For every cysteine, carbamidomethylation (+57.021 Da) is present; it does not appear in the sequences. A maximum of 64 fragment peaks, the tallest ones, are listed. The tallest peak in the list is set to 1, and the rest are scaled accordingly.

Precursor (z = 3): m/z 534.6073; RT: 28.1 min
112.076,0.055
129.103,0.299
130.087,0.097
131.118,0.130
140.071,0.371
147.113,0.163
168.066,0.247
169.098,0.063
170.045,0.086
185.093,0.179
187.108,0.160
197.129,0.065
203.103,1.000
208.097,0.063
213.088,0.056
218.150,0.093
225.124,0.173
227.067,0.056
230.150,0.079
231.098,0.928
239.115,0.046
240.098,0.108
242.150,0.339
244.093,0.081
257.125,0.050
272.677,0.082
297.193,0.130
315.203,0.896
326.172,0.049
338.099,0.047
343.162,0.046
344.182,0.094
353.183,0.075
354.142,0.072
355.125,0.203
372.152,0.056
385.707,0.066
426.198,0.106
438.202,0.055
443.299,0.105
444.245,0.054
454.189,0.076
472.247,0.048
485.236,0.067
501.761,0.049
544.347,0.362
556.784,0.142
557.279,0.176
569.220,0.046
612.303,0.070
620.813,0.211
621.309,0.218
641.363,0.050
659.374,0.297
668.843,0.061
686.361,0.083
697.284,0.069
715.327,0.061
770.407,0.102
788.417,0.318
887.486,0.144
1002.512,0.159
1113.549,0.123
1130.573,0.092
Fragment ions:
y1-H2O: 129.103
y1-NH3: 130.087
y1: 147.113
int(PA): 169.098
a2: 203.103
b2-H2O: 213.088
y2: 218.150
int(TK): 230.150
b2: 231.098
int(LQ): 242.150
int(QD): 244.093
int(QQ): 257.125
y5(2+): 272.677
y3-H2O: 297.193
y3: 315.203
b3-H2O: 326.172
int(QDV): 343.162
b3: 344.182
int(QQD): 372.152
y7-H2O(2+): 385.707
y4: 443.299
y8(2+): 444.245
int(LQQD): 485.236
y9(2+): 501.761
y5: 544.347
y10-H2O(2+): 556.784
y10-NH3(2+): 557.279
y11-H2O(2+): 620.813
y11-NH3(2+): 621.309
y6-H2O: 641.363
y6: 659.374
y12(2+): 686.361
b6: 715.327
y7-H2O: 770.407
y7: 788.417
y8: 887.486
y9: 1002.512
y10-NH3: 1113.549
y10: 1130.573
Peptide call: TELQQDVEDTKPAK - confident, 99%
Chemical formula: C67H112N18O27 | Share of listed intensity explained: 74% | Bonds covered: 12 of 13 | From protein: GRAM domain-containing protein 2B (GRAMD2B, Q96HH9) | Observed mass: 1600.800 Da | Residues the ladder does not order: T1-E2

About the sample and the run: The sample comes from Homo sapiens. Protease used: trypsin. Fragmentation was done with HCD.